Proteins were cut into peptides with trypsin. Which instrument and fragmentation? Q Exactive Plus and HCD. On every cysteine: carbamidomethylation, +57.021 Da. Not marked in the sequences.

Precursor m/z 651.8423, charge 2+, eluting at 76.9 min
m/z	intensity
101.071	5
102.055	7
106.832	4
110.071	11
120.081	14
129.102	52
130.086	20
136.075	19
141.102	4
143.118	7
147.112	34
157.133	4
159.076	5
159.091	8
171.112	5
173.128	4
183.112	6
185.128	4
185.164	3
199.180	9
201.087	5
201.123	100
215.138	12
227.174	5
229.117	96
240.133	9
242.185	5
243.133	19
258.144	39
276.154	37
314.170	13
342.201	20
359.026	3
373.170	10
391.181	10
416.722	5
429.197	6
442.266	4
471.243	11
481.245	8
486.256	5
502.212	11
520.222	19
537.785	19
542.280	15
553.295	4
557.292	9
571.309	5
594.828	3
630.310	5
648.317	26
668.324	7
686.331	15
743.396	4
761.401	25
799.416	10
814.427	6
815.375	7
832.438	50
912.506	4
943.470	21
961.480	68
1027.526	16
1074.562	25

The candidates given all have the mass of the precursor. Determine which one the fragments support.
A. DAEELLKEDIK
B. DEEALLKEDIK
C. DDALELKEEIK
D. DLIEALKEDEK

D fits best. Matches among the b and y ions: 2 for A, 2 for B, 1 for C and 18 for D.

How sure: very high, 99%
Matched peaks:
102.055  Imm-E
129.102  y1-H2O
130.086  y1-NH3
147.112  y1
157.133  int AL-CO
185.128  int AL
199.180  int LI-CO
201.087  int EA
201.123  a2
215.138  int IE-CO
227.174  int LI
229.117  b2
242.185  int LK
243.133  int IE
258.144  y2-H2O
276.154  y2
314.170  int IEA
342.201  b3
373.170  y3-H2O
391.181  y3
416.722  y7²⁺
442.266  int EALK
471.243  b4
481.245  y8²⁺
486.256  int LKED
502.212  y4-H2O
520.222  y4
537.785  y9²⁺
542.280  b5
630.310  y5-H2O
648.317  y5
743.396  y6-H2O
761.401  y6
814.427  y7-H2O
832.438  y7
912.506  b8
943.470  y8-H2O
961.480  y8
1027.526  b9
1074.562  y9